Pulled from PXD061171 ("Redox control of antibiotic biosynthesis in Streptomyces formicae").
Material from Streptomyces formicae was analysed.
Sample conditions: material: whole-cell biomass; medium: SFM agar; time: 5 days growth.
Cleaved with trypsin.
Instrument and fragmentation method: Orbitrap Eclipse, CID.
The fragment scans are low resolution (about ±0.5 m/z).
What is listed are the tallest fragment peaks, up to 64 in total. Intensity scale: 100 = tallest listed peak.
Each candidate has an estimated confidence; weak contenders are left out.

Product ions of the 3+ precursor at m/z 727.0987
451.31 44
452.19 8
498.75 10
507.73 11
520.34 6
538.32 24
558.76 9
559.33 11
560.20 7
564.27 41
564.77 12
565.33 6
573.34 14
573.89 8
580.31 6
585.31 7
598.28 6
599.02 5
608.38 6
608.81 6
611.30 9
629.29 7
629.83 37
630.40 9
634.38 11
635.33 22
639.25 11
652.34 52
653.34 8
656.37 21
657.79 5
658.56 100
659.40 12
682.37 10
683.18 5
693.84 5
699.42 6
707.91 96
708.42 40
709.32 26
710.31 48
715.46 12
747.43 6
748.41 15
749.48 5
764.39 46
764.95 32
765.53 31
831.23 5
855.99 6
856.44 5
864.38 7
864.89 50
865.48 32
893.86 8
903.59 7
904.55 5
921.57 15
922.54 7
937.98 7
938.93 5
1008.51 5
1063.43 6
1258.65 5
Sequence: [TMTpro]-ADPELTTLLGVLNSK[TMTpro], confident
Modifications: a TMTpro tag on the N-terminus and a TMTpro tag on K15; Matched intensity: 57%; Bond coverage: 7 of 14; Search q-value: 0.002; Protein match: DUF664 domain-containing protein (KY5_0059c, A0A291Q0Q8); Species: Streptomyces formicae; Precursor neutral mass: 2178.274 Da; Stretches of unproven order: A1-L8
Peak identities: 451.31 -> y1, 452.19 -> y1 iso1, 507.73 -> b7-H2O++, 520.34 -> y2-H2O, 538.32 -> y2, 564.27 -> b8-H2O++, 573.34 -> b8++, 629.83 -> b9++, 634.38 -> y3-H2O, 635.33 -> y3-NH3, 652.34 -> y3, 653.34 -> y3 iso1, 658.56 -> b10++, 707.91 -> b11++, 747.43 -> y4-H2O, 748.41 -> y4-NH3, 749.48 -> y4-NH3 iso1, 764.39 -> b12++, 855.99 -> b14-H2O++, 864.89 -> b14++, 921.57 -> y6, 922.54 -> y6 iso1, 1258.65 -> b9